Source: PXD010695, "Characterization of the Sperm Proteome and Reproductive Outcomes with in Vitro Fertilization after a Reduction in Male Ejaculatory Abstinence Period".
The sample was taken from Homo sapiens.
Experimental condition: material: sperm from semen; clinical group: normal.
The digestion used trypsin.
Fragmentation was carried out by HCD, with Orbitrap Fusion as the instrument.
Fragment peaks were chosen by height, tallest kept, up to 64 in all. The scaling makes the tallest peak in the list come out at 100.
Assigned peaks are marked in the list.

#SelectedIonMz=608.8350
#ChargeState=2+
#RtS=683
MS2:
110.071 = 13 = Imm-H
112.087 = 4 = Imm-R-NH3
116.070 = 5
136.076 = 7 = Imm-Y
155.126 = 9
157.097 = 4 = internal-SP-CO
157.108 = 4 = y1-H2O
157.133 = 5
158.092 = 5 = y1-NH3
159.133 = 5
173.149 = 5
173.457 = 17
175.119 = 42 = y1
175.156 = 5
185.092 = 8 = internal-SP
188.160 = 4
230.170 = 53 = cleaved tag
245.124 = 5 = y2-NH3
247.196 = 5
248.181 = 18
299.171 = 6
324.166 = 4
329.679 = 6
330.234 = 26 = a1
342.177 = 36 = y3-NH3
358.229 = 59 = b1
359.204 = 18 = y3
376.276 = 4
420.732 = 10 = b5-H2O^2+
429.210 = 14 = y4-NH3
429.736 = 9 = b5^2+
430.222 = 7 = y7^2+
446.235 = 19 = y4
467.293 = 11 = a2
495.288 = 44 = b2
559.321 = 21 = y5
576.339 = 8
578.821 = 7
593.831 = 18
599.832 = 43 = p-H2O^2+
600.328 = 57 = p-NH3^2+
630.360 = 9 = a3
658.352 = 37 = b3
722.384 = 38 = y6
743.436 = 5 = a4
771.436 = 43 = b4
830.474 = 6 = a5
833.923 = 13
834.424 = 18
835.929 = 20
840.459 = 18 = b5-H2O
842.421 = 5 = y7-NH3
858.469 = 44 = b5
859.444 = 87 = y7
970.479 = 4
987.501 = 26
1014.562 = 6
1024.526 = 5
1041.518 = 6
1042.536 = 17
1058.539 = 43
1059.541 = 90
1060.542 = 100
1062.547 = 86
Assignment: [TMT6plex]-QHYLSPSR (99%)
Formula: C51[13C]4H86N15[15N]O15; Calculated mass: 1215.6563 Da; Error: -0.7 ppm; Matched intensity: 59%; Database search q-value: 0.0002; Protein match: Epididymal secretory protein E3-beta (EDDM3B, P56851); Residues: 36-43; Order not fixed by the main ion series: P6-S7